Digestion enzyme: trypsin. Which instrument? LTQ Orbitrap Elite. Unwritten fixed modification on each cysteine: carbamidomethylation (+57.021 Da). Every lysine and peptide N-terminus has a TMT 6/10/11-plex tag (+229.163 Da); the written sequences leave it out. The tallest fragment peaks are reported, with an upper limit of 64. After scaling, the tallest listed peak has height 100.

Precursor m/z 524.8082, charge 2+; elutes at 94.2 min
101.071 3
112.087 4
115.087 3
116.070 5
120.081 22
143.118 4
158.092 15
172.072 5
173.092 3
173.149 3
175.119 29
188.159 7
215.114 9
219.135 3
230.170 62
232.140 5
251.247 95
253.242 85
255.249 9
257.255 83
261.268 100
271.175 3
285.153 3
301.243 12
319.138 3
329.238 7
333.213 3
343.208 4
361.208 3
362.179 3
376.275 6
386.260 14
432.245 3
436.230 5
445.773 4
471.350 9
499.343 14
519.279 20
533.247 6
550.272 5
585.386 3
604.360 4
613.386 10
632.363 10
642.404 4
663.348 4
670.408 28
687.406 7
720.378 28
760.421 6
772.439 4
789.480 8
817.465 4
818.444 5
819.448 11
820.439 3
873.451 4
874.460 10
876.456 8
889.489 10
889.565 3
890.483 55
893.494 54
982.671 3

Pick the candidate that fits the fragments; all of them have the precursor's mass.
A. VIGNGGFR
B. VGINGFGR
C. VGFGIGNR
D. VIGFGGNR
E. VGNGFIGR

Option B. Per candidate, the matched b and y ions number 8 for A, 10 for B, 5 for C, 5 for D and 7 for E.

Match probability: 99%
Ion assignments: 112.087 R-NH3 immonium, 120.081 F immonium, 158.092 y_1-NH3, 175.119 y_1, 215.114 y_2-NH3, 230.170 tag ion, 232.140 y_2, 285.153 internal GIN, 301.243 a_1, 319.138 internal NGF, 329.238 b_1, 362.179 y_3-NH3, 386.260 b_2, 436.230 y_4, 471.350 a_3, 499.343 b_3, 533.247 y_5-NH3, 550.272 y_5, 613.386 b_4, 670.408 b_5, 720.378 y_7